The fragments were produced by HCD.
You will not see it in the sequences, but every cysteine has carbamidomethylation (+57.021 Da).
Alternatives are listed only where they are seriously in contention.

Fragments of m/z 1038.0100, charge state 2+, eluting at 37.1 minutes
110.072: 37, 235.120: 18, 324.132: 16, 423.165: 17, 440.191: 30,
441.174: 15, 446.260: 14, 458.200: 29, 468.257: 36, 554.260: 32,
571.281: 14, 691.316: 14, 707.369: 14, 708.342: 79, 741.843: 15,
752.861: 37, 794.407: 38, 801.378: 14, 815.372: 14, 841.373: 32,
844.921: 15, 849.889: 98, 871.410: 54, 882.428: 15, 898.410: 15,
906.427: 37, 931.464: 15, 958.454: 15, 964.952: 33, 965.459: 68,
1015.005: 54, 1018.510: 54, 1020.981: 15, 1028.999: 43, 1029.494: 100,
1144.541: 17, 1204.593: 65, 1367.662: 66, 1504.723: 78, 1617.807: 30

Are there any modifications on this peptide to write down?
Nope.

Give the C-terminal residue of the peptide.
K, lysine.

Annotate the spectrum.
1617.807 = y14, 458.200 = b5, 571.281 = b6, 708.342 = b7, 871.410 = b8, 958.454 = b9, 1144.541 = b11, 741.843 = b14²⁺, 815.372 = b15²⁺, 964.952 = b18²⁺, 440.191 = b5-H2O, 441.174 = b5-NH3, 554.260 = b6-NH3, 691.316 = b7-NH3, 849.889 = b16-H2O²⁺, 906.427 = b17-H2O²⁺, 1028.999 = parent-H2O²⁺, 1029.494 = parent-NH3²⁺, 110.072 = immonium H, 965.459 = b18²⁺ iso1

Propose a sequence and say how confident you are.
- NGNTALHYSVSHSNFSIVK (very likely, 90%)

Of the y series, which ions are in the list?
y14.

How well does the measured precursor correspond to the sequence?
Theoretical m/z 1038.0189; mass error -8.6 ppm.

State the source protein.
KN motif and ankyrin repeat domain-containing protein 4 (KANK4, Q5T7N3), residues 823 to 841.

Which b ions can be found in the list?
b5, b6, b7, b8, b9, b11, b14, b15 and b18.